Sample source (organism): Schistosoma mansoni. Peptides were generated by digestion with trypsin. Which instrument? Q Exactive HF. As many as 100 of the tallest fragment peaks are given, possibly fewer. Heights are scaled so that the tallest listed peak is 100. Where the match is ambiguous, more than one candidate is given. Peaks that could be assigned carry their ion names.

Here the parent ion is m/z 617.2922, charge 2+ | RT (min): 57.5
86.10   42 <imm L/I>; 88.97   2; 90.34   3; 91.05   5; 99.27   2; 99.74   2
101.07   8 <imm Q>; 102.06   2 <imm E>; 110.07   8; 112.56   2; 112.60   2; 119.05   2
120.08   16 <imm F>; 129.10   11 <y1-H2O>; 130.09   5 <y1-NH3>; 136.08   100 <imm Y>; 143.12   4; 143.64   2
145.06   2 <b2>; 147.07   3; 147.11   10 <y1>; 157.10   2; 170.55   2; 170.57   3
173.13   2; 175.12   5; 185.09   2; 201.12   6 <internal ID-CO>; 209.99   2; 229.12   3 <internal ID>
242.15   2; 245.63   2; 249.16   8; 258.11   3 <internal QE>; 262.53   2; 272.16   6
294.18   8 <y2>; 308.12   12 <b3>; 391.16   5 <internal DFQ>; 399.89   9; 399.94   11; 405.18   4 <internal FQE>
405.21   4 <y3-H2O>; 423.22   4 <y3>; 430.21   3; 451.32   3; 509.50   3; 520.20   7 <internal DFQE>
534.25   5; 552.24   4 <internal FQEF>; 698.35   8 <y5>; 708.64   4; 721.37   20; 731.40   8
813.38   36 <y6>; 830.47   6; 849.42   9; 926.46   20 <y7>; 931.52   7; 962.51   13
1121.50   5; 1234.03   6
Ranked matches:
1) SGYIDFQEFK - confident, 99%
Modified residues: none; Molecular formula: C58H80N12O18; Theoretical neutral mass: 1232.5714 Da; Matched intensity: 63%; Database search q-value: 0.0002; Protein match: EF-hand domain-containing protein (A0A5K4FCW1); Order not shown by the fragments: S1-G2, F6-Q7